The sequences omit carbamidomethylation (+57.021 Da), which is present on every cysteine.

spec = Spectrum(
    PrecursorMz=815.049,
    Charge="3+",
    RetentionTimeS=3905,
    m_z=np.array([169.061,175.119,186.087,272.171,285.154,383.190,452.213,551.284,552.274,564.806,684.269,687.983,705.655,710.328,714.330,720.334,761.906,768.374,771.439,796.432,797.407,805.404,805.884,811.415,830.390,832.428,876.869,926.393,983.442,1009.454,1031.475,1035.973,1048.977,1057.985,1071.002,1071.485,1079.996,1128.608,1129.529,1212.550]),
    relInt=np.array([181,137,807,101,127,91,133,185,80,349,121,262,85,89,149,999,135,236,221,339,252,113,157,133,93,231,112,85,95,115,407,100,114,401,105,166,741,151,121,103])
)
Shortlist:
#1 GQVPPLVTTECVIQDQGHSSPR with a calcium ion in place of two protons (+37.947 Da) (unlocalised) - 40%
Annotated peaks: b_2-17 (169.06) | y_1 (175.12) | b_2 (186.09) | y_2 (272.17) | b_3 (285.15) | y_19(3+) (720.33) | y_7 (768.37) | y_15(2+) (876.87) | y_18(2+) (1031.48) | y_19-17(2+) (1071.49) | y_19(2+) (1080.00) | y_20(2+) (1129.53)

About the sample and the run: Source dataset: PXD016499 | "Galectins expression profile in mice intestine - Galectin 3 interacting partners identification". Sample origin: Mus musculus. Sample details: strain: C57BL/6; material: jejunum enterocytes. The proteins underwent trypsin digestion. The experiment used HCD for fragmentation.